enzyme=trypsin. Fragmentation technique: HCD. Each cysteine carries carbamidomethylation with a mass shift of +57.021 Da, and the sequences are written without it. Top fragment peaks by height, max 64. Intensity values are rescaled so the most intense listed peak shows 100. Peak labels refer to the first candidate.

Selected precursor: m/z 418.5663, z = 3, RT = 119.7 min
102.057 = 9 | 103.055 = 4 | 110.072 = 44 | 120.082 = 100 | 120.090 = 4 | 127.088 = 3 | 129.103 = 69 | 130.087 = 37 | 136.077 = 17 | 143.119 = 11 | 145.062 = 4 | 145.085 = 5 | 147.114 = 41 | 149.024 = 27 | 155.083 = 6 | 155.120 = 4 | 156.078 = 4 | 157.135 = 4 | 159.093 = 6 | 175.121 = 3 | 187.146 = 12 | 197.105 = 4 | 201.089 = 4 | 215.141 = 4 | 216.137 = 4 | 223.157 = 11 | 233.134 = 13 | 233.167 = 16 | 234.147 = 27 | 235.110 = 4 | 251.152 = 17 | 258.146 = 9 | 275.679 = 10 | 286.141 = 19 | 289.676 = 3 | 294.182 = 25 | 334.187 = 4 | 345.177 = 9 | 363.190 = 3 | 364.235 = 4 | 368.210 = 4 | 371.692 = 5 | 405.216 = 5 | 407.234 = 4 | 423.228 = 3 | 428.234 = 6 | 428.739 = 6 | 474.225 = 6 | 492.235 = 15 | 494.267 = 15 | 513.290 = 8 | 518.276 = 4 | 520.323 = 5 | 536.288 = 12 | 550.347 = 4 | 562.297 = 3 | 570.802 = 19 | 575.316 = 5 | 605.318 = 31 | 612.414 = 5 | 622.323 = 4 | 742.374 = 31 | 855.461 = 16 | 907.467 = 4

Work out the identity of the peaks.
147.114 = y1 +K; 234.147 = y2 +S; 363.190 = y3 +E; 492.235 = y4 +E; 605.318 = y5 +I; 742.374 = y6 +H; 371.692 = y6(2+); 855.461 = y7 +L; 428.234 = y7(2+); 513.290 = y9(2+) +GI; 570.802 = y10(2+) +N[Deamidated]; 286.141 = b3 +LN[Deamidated]G; 129.103 = y1-H2O; 130.087 = y1-NH3; 216.137 = y2-H2O; 345.177 = y3-H2O; 474.225 = y4-H2O; 258.146 = a3; 223.157 = int LH-CO; 251.152 = int LH; 364.235 = int ILH; 102.057 = imm E; 110.072 = imm H; 428.739 = y7(2+)+i

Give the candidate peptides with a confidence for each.
LN[Deamidated]GILHIEESK (prob. 99%)

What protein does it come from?
Fanconi anemia group J protein (BRIP1, Q9BX63), residues 1195 to 1205.

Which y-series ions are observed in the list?
y1, y2, y3, y4, y5, y6, y7, y9 and y10.

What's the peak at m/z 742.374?
What appears at m/z 742.374 is y6, namely the last 6 residues (HIEESK), charge 1+.